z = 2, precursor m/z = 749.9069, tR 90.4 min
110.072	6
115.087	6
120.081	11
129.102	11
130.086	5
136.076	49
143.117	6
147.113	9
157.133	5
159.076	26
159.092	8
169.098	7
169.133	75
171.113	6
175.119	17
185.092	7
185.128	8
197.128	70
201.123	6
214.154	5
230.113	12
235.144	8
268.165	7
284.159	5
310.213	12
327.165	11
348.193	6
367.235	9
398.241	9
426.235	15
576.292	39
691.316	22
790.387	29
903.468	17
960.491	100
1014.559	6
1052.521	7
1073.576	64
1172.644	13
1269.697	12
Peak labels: y_1 at 175.12 | y_5 at 576.29 | y_6 at 691.32 | y_7 at 790.39 | y_8 at 903.47 | y_9 at 960.49 | y_10 at 1073.58 | y_11 at 1172.64 | y_12 at 1269.70 | b_2 at 159.08 | b_3 at 230.11 | b_4 at 327.17 | b_5 at 426.24 | a_5 at 398.24 | internal IG-CO at 143.12 | internal AP at 169.10 | internal PV-CO at 169.13 | internal IG at 171.11 | internal PV at 197.13 | internal APV at 268.17 | internal PVI at 310.21 | internal PVIG at 367.24
Shortlist:
1) TGAPVIGLVDC[Carbamidomethyl]AGIR | near certain
Modified residues: carbamidomethylation on C11
Molecular formula: C64H111N19O20S
Monoisotopic mass: 1497.7973 Da
Share of listed intensity explained: 77%
Cleavages seen: 10 of 14
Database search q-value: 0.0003
Observed mass: 1497.799 Da

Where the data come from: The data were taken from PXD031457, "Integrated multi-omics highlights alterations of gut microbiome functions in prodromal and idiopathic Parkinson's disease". Experimental condition: organism: human gut metagenome; material: feces. Digestion of the proteins employed trypsin. Which instrument? Q Exactive HF.